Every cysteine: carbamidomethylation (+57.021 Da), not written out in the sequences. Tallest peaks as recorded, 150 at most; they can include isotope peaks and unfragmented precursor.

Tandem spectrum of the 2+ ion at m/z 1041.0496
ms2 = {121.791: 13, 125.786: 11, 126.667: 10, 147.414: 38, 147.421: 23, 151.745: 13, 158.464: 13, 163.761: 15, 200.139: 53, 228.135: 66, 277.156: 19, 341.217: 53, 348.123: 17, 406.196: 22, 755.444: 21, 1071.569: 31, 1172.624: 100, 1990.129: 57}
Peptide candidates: {"NILYEYLTGTGTHSVTLAK": "90%"}
Chemical formula: C94H149N23O30
Precursor error: +0.3 ppm
Explained intensity: 64%
Backbone bonds with an ion: 5 of 18
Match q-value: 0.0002
From protein: Golgin subfamily A member 4-like isoform X1 (LOC113492689, A0A7E5VCV9)
Protein positions: 1217-1235
Taxon: Trichoplusia ni
Order not fixed by the main ion series: N1-I2, Y4-L7, G9-T12, H13-K19
Labelled peaks:
755.444: y7
1071.569: y11
1172.624: y12
228.135: b2
341.217: b3
200.139: a2
277.156: int. LY
406.196: int. LYE

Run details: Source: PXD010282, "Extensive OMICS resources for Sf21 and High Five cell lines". Species listed for the study: Spodoptera frugiperda and Trichoplusia ni. Protein cleavage by trypsin. Note that fragments of known charge are reported as if singly charged.